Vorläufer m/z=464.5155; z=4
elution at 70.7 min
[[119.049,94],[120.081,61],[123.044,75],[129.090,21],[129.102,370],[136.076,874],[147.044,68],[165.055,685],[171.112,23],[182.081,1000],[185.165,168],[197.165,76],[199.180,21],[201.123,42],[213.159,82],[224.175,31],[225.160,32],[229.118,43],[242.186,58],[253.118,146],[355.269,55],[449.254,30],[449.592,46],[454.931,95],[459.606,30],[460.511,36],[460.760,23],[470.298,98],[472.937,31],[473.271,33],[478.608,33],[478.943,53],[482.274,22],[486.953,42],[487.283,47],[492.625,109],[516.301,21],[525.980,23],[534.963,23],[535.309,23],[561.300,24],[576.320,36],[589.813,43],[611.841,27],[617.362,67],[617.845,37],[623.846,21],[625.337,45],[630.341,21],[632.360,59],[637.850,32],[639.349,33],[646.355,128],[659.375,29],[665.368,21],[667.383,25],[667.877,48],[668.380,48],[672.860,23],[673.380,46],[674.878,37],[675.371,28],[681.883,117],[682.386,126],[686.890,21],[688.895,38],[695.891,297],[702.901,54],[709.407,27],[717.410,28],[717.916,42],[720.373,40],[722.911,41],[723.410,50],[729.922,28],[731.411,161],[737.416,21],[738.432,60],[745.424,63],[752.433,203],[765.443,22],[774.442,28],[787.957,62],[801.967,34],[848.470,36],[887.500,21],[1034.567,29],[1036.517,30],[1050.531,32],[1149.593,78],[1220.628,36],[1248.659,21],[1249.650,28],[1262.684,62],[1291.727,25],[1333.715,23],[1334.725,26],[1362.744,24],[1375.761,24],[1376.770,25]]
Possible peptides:
- KLLDFCKSKDIVLVAY [99%]
Molecular formula: C87H143N19O23S
Error: +0.2 ppm
Explained intensity: 47%
Cleavages seen: 13 of 15
Fragment matches: 120.081 is imm F | 136.076 is imm Y | 171.112 is int. VA | 182.081 is y1 | 185.165 is int. IV-CO | 201.123 is int. LD-CO | 213.159 is int. IV | 224.175 is b2-H2O | 225.160 is b2-NH3 | 229.118 is int. LD | 242.186 is b2 | 253.118 is y2 | 355.269 is b3 | 470.298 is b4 | 576.320 is y15+++ | 589.813 is b10++ | 617.362 is b5 | 637.850 is b11-NH3++ | 646.355 is b11++ | 686.890 is b12-H2O++ | 695.891 is b12++ | 720.373 is b6 | 752.433 is b13++ | 774.442 is y7-H2O | 801.967 is b14++ | 848.470 is b7

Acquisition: Species listed for the study: Escherichia coli and Homo sapiens. The sample: strain: A549; material: cells. The peptides went into the measurement without being digested by a protease. Run on Orbitrap Exploris 480, fragmented with HCD.